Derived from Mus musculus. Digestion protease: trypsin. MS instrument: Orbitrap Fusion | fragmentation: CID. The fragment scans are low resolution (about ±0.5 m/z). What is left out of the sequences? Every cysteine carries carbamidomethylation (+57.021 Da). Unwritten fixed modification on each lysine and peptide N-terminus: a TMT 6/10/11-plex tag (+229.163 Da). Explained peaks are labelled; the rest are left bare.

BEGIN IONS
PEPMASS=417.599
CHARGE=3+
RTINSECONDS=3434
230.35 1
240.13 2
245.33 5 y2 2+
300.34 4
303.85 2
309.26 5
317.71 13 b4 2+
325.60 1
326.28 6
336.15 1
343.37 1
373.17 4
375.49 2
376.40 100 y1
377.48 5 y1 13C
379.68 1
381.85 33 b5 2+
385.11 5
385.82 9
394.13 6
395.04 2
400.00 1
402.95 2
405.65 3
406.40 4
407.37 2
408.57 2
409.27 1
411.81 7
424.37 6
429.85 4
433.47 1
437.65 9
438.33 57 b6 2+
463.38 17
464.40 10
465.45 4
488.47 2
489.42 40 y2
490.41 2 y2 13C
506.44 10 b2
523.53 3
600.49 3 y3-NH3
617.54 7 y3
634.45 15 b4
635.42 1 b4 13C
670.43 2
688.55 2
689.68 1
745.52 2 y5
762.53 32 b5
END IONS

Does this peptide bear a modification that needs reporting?
None.

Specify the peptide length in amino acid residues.
Peptide length = 7 residues.

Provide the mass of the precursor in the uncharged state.
The expression (m/z − 1.00728) × 3 evaluates to 1249.775 Da.

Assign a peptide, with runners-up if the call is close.
LYGAQIK
Est. probability: 99%

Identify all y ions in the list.
y1, y2, y3 and y5.

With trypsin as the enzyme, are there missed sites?
No missed cleavages.